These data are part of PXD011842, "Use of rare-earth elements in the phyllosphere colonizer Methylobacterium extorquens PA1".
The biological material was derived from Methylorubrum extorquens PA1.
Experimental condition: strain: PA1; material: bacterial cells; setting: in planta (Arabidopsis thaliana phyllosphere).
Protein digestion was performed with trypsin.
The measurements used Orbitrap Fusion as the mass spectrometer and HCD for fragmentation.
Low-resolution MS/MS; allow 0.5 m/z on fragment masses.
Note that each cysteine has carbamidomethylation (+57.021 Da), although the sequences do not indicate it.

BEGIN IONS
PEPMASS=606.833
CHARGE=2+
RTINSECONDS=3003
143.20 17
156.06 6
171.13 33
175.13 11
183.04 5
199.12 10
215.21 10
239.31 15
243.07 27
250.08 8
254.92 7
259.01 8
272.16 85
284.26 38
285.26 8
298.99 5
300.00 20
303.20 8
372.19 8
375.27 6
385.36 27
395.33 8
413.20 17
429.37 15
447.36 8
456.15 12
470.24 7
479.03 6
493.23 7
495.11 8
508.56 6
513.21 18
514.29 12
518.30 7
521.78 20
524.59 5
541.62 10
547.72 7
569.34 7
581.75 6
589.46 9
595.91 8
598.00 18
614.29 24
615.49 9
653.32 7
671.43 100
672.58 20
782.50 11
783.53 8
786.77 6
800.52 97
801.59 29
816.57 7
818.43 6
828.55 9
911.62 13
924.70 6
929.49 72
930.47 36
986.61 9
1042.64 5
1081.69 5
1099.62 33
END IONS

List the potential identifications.
LGLEEGTQLPR - 99%

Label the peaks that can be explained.
143.20 = a2, 171.13 = b2, 175.13 = y1, 272.16 = y2, 284.26 = b3, 385.36 = y3, 395.33 = b4-H2O, 413.20 = b4, 513.21 = y4, 521.78 = y9++, 598.00 = prec-H2O++, 614.29 = y5, 615.49 = y5 isotope, 653.32 = y6-H2O, 671.43 = y6, 672.58 = y6 isotope, 782.50 = y7-H2O, 800.52 = y7, 801.59 = y7 isotope, 828.55 = b8, 929.49 = y8, 930.47 = y8 isotope, 1042.64 = y9, 1081.69 = y10-H2O, 1099.62 = y10

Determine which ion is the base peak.
m/z 671.43 = y6; the last 6 residues (GTQLPR), charge 1+.

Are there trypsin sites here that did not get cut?
Zero.

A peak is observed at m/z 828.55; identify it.
At m/z 828.55 the ion is b8, which denotes the first 8 residues (LGLEEGTQ), charge 1+.